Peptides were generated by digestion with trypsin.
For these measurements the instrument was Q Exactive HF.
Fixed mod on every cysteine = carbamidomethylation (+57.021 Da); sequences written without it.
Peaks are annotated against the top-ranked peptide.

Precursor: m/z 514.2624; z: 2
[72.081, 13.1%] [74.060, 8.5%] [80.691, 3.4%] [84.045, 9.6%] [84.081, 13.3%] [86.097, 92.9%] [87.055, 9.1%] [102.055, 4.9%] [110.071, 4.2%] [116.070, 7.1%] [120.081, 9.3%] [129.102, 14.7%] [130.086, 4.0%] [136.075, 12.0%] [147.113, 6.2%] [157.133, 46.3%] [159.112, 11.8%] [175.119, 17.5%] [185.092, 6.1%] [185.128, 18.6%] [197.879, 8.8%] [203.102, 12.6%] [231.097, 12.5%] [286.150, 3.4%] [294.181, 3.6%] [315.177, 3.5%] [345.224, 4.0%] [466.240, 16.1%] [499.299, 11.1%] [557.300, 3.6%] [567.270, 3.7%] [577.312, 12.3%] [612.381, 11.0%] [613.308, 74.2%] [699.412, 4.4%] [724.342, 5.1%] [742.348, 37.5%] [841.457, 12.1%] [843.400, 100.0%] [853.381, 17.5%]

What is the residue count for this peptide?
8 residues.

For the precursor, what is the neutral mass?
First m/z − 1.00728, then × 2: 1026.510 Da.

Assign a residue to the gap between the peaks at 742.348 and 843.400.
Subtraction gives 101.052, which matches the residue mass of threonine (T) (101.048).

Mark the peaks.
y1+ +R = 175.119, y3+ +YQ = 466.240, y4+ +F = 613.308, y5+ +E = 742.348, y6+ +T = 843.400, b2+ +AL = 185.128, y2-NH3+ = 286.150, y5-H2O+ = 724.342, a2+ = 157.133, int. TE-CO = 203.102, int. TE = 231.097, imm(T) = 74.060, imm(E-H2O) = 84.045, imm(L/I) = 86.097, imm(E) = 102.055, imm(F) = 120.081, imm(Y) = 136.075

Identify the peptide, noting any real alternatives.
ALTEFYQR
ID confidence: 99%